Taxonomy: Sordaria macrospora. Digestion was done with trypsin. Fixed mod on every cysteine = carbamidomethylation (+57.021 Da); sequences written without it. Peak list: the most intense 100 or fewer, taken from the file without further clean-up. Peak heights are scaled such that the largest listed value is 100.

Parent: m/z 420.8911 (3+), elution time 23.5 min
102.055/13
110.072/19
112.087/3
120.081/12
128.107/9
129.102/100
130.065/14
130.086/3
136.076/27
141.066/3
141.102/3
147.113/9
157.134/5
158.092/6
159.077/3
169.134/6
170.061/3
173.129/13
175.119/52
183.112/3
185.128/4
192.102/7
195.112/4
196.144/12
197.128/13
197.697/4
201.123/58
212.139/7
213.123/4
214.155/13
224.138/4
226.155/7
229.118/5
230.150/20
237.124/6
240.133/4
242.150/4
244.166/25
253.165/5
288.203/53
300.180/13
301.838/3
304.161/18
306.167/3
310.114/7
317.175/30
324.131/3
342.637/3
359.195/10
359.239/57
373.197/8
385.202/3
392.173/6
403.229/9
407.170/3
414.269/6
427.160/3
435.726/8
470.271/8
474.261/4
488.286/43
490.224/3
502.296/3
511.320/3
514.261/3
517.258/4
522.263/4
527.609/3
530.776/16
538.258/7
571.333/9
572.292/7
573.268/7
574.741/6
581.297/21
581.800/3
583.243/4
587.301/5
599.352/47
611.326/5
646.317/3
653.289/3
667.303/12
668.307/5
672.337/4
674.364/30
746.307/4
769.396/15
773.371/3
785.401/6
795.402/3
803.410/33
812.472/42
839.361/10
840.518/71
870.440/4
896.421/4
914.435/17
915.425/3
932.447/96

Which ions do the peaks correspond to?
102.055 = E immonium, 112.087 = R-NH3 immonium, 157.134 = AI-CO internal, 158.092 = y1-NH3, 173.129 = a2, 175.119 = y1, 183.112 = b2-H2O, 185.128 = AI internal, 201.123 = b2, 212.139 = TK-H2O internal, 230.150 = TK internal, 288.203 = y2, 359.195 = TKE internal, 359.239 = y3, 470.271 = y4-H2O, 488.286 = y4, 522.263 = y8-NH3 2+, 530.776 = y8 2+, 572.292 = y9-H2O 2+, 573.268 = KEEW internal, 581.297 = y9 2+, 581.800 = y9 2+ M+1, 587.301 = b5, 674.364 = y5, 773.371 = b6, 785.401 = y6-H2O, 803.410 = y6, 914.435 = y7-H2O, 915.425 = y7-NH3, 932.447 = y7

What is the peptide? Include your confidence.
#1 VTKEEWEAIR, probability 99%

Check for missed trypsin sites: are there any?
The missed-cleavage count is 1, with no cut after K3.

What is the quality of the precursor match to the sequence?
The calculated m/z comes out at 420.8909, for an error of +0.4 ppm.

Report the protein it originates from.
CREG-like beta-barrel domain-containing protein (SMACR_05242, A0A8S8ZVR1), residues 315 to 324.

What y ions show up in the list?
y1, y2, y3, y4, y5, y6, y7, y8 and y9.